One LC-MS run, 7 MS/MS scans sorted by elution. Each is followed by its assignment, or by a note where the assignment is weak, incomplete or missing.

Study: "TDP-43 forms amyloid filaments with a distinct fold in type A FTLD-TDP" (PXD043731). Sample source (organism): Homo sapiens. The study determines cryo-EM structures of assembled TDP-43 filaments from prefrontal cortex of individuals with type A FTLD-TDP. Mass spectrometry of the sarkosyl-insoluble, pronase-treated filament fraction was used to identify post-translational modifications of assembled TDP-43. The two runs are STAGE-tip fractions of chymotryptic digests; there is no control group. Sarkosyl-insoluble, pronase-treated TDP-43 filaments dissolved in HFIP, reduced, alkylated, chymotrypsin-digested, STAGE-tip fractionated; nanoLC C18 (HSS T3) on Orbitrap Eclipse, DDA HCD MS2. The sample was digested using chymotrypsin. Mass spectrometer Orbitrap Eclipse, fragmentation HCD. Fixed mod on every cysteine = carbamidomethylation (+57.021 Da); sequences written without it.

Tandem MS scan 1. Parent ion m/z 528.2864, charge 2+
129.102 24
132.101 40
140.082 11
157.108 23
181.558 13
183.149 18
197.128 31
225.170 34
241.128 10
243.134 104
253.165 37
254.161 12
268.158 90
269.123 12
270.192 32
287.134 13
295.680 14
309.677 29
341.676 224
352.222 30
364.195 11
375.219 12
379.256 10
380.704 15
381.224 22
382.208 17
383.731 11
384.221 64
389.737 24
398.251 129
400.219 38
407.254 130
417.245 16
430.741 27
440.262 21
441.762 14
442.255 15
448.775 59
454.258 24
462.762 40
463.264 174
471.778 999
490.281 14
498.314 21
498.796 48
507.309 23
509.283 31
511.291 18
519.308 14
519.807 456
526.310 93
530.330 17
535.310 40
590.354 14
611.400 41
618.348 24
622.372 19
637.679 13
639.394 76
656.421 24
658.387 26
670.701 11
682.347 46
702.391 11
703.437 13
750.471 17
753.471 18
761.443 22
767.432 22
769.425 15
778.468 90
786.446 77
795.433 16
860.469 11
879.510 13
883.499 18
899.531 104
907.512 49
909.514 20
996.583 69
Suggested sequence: RLHQM(+15.99)IEL (confident, 99%)
Mass error: -1.0 ppm
Taxon: Homo sapiens
Labelled peaks:
m/z 132.101: y1
m/z 243.134: y2-H2O
m/z 253.165: b2-NH3
m/z 268.158: b4++
m/z 270.192: b2
m/z 341.676: b5++
m/z 379.256: a3
m/z 407.254: b3
m/z 535.310: b4
m/z 618.348: b5-CH4SO
m/z 682.347: b5
m/z 767.432: a6
m/z 795.433: b6
m/z 860.469: b7-CH4SO
Further peaks fit a co-eluting peptide: RLQQLREL (2+, m/z 528.32): b3 398.251, y3 417.245, b4 526.310, y4 530.330, b5 639.394, y5 658.387, y6 786.446, y7 899.531

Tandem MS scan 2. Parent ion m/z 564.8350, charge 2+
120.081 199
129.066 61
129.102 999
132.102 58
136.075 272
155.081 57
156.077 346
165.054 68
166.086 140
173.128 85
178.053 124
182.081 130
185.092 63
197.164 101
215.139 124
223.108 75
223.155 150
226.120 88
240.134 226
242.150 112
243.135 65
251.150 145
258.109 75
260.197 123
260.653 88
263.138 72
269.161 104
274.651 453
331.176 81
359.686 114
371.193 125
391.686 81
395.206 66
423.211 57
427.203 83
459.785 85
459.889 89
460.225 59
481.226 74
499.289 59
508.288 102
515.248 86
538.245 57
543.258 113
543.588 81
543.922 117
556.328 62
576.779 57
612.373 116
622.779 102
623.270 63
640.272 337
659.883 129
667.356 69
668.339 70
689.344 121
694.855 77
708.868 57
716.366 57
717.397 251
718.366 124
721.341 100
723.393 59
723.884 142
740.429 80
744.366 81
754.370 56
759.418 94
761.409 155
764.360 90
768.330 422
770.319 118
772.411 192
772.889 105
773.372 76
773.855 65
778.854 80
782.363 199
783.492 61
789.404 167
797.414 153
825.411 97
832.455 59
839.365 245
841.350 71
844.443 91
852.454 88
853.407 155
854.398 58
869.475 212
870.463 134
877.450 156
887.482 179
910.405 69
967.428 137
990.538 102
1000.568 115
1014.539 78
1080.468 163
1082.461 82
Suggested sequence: KIQELQEKL (likely, 80%); else KLQLEQEKL (unlikely, 10%)
More than one peptide fits the precursor and some of the fragments.
Labelled peaks (top candidate):
m/z 132.102: y1
m/z 260.197: y2
m/z 499.289: b4
m/z 556.328: parent-NH3++
m/z 612.373: b5
m/z 723.393: b6-NH3
m/z 740.429: b6
m/z 759.418: y6
m/z 852.454: b7-NH3
m/z 869.475: b7
m/z 870.463: y7-NH3
m/z 887.482: y7
m/z 1000.568: y8

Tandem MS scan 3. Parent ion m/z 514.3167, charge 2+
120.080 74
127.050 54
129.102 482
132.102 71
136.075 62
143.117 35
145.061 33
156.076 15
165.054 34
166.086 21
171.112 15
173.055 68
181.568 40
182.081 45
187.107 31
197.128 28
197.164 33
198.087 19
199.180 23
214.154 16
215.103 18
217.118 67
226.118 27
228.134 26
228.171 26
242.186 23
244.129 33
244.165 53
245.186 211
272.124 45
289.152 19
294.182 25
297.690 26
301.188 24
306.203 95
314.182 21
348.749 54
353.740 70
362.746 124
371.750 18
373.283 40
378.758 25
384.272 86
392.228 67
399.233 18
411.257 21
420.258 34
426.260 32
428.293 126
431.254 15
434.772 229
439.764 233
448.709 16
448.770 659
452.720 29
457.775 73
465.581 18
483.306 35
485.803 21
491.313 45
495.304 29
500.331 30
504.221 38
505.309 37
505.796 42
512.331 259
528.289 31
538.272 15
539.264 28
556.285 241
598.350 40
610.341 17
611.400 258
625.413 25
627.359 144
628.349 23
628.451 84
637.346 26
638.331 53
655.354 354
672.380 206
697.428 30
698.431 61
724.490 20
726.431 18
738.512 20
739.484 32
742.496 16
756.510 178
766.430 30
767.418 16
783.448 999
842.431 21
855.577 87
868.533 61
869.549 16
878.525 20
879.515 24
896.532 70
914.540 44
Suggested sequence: GDVQRVKIL (confident, 99%)
Mass error: +0.3 ppm
Labelled peaks:
m/z 132.102: y1
m/z 145.061: a2
m/z 173.055: b2
m/z 187.107: int(DV-CO)
m/z 215.103: int(DV)
m/z 228.134: int(VQ)
m/z 228.171: int(VK)
m/z 242.186: int(KI)
m/z 244.129: a3
m/z 245.186: y2
m/z 272.124: b3
m/z 373.283: y3
m/z 378.758: y6++
m/z 384.272: int(RVK)
m/z 392.228: b7++
m/z 428.293: y7++
m/z 439.764: b8-H2O++
m/z 448.770: b8++
m/z 483.306: int(VQRV)
m/z 485.803: y8++
m/z 505.309: parent-H2O++
m/z 512.331: int(QRVK)
m/z 528.289: a5
m/z 538.272: b5-H2O
m/z 539.264: b5-NH3
m/z 556.285: b5
m/z 627.359: a6
m/z 628.451: y5
m/z 637.346: b6-H2O
m/z 638.331: b6-NH3
m/z 655.354: b6
m/z 739.484: y6-NH3
m/z 756.510: y6
m/z 783.448: b7
m/z 855.577: y7
m/z 868.533: a8
m/z 878.525: b8-H2O
m/z 896.532: b8

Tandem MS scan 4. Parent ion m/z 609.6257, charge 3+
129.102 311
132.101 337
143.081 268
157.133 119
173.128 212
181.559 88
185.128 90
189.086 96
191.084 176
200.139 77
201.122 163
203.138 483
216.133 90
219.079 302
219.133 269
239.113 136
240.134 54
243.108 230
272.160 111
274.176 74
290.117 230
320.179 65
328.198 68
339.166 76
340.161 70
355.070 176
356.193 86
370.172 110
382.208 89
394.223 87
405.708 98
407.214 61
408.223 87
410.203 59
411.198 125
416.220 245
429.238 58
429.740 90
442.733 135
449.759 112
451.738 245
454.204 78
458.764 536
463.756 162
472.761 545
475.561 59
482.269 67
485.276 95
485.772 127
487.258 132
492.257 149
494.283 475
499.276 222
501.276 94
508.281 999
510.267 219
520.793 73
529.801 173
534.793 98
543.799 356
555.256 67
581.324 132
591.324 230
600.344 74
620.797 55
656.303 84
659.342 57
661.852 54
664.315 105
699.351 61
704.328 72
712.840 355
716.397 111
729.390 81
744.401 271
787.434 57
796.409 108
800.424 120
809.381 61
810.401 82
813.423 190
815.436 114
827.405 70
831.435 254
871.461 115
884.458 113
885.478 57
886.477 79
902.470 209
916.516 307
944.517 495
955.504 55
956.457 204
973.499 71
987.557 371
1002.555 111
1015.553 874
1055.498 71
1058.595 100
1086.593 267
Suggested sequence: SMALPSGQVCHDQQRL (probable, 90%)
Mass error: -0.6 ppm
Taxon: Homo sapiens
Labelled peaks:
m/z 132.101: y1
m/z 191.084: a2
m/z 219.079: b2
m/z 290.117: b3
m/z 620.797: y10++
m/z 659.342: y5
m/z 664.315: y11++
m/z 704.328: y12-NH3++
m/z 712.840: y12++
m/z 796.409: y6
m/z 1055.498: y8

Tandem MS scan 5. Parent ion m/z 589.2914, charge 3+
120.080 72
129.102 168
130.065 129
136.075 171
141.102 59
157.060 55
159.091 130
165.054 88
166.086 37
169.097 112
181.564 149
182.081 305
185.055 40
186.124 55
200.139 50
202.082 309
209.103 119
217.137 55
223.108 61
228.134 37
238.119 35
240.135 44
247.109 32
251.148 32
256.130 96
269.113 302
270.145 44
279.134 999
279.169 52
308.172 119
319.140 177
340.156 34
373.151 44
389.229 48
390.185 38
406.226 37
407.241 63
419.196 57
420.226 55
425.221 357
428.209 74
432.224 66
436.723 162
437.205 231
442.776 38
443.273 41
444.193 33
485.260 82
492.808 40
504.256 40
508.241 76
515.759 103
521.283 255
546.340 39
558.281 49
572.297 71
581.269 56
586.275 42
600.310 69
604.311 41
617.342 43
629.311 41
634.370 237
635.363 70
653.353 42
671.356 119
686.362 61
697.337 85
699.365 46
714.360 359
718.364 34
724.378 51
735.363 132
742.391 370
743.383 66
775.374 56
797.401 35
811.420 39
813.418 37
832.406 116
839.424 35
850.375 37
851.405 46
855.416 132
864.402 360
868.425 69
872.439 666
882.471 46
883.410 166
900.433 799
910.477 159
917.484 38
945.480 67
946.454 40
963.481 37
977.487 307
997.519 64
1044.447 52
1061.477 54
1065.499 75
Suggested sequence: AHVVNLADGNGNTALHY (confident, 99%)
Mass error: -1.1 ppm
Taxon: Homo sapiens
Labelled peaks:
m/z 136.075: Imm-Y
m/z 182.081: y1
m/z 209.103: b2
m/z 308.172: b3
m/z 319.140: y2
m/z 389.229: b4-H2O
m/z 407.241: b4
m/z 432.224: y3
m/z 504.256: b5-NH3
m/z 515.759: b11-H2O++
m/z 521.283: b5
m/z 604.311: y5
m/z 617.342: b6-NH3
m/z 634.370: b6
m/z 718.364: y6
m/z 724.378: b15++
m/z 775.374: y7
m/z 1044.447: y10-NH3
m/z 1061.477: y10
Further peaks fit a co-eluting peptide: SNIERNWPY (2+, m/z 589.78): b2 202.082, y2 279.134, b5 600.310, y5 735.363, y6 864.402, b7 900.433, y7 977.487

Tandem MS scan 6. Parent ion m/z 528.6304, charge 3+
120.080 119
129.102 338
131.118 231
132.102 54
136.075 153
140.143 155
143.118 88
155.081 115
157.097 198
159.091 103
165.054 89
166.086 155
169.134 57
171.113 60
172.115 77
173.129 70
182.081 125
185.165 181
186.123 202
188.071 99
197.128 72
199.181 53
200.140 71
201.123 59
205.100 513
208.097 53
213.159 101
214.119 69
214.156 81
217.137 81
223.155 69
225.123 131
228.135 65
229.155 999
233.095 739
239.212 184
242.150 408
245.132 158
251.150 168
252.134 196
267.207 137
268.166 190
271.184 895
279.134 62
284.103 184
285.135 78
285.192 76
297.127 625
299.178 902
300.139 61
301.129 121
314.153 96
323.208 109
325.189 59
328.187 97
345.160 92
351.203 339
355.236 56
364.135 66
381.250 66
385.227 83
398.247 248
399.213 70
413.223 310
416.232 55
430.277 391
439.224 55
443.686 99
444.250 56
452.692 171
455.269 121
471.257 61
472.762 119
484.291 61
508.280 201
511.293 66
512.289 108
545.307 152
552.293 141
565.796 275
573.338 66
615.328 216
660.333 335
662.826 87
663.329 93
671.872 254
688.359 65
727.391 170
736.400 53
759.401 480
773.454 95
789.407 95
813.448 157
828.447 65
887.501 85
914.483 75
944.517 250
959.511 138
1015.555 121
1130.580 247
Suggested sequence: LQLVDAGKVDDARAL (confident, 99%)
Mass error: +0.9 ppm
Taxon: Homo sapiens
Labelled peaks:
m/z 132.102: y1
m/z 214.156: a2
m/z 225.123: b2-NH3
m/z 242.150: b2
m/z 285.192: int(GKV)
m/z 328.187: int(LVD)
m/z 355.236: b3
m/z 430.277: y4
m/z 444.250: y8++
m/z 472.762: y9++
m/z 508.280: y10++
m/z 511.293: b10-H2O++
m/z 545.307: y5
m/z 565.796: y11++
m/z 615.328: y12++
m/z 660.333: y6
m/z 671.872: y13++
m/z 727.391: y14-NH3++
m/z 759.401: y7
m/z 887.501: y8
m/z 944.517: y9
m/z 1015.555: y10
m/z 1130.580: y11

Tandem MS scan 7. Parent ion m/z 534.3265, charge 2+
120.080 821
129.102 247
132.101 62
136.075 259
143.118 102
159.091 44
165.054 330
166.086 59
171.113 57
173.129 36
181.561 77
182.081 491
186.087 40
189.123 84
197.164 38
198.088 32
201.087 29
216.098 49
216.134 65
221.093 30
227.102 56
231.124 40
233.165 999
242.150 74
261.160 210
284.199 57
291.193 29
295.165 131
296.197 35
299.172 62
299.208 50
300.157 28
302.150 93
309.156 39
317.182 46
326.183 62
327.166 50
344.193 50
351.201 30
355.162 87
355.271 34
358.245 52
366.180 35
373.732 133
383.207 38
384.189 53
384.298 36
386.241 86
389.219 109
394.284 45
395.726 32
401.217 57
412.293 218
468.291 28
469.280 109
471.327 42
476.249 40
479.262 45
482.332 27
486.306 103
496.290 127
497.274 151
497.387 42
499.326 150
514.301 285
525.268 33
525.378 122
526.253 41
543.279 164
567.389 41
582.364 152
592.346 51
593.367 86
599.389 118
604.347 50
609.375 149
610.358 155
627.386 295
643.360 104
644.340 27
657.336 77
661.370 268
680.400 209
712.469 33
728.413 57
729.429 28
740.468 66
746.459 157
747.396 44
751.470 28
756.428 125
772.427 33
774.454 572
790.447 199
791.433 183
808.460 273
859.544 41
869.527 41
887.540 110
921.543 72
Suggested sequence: AVKILPEQGL (probable, 90%)
Mass error: -0.2 ppm
Taxon: Homo sapiens
Labelled peaks:
m/z 132.101: y1
m/z 143.118: a2
m/z 171.113: b2
m/z 189.123: y2
m/z 299.172: y3-H2O
m/z 299.208: b3
m/z 300.157: y3-NH3
m/z 317.182: y3
m/z 384.298: a4
m/z 394.284: b4-H2O
m/z 412.293: b4
m/z 525.268: y5-H2O
m/z 525.378: b5
m/z 526.253: y5-NH3
m/z 543.279: y5
m/z 751.470: b7